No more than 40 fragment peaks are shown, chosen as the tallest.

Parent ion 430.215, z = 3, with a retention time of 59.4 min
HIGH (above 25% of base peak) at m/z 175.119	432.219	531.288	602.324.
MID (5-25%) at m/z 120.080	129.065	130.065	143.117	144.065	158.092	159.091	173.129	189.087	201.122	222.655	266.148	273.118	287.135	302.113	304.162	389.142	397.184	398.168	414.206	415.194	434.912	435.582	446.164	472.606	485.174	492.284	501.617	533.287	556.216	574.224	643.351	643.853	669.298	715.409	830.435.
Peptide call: AGGSWDLAVQER
Est. probability: 99%
Lower-ranked matches: -
Formula: C55H85N17O19 | Calculated monoisotopic mass: 1287.6208 Da | Intensity explained: 76% | Bond coverage: 9 of 11 | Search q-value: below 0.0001 | Precursor neutral mass: 1287.623 Da
Explained peaks: 531.288 = y(4) | 602.324 = y(5) | 432.219 = y(3) | 175.119 = y(1) | 574.224 = b(6) | 159.091 = immonium W | 415.194 = y(3)-NH3 | 715.409 = y(6) | 556.216 = b(6)-H2O | 129.065 = b(2) | 304.162 = y(2) | 830.435 = y(7) | 302.113 = WD internal | 158.092 = a(3) | 273.118 = b(4) | 287.135 = y(2)-NH3 | 446.164 = GSWD internal | 669.298 = b(7)-H2O | 414.206 = y(3)-H2O | 389.142 = SWD internal | 266.148 = y(4)²⁺

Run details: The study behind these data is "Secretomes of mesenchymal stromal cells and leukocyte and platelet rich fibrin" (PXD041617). The material is from Homo sapiens. Sample details: material: L-PRF conditioned medium; extract: conditioned medium, 3 kDa ultrafiltration. Proteins were digested with trypsin. Instrument and fragmentation method: LTQ Orbitrap Elite, HCD.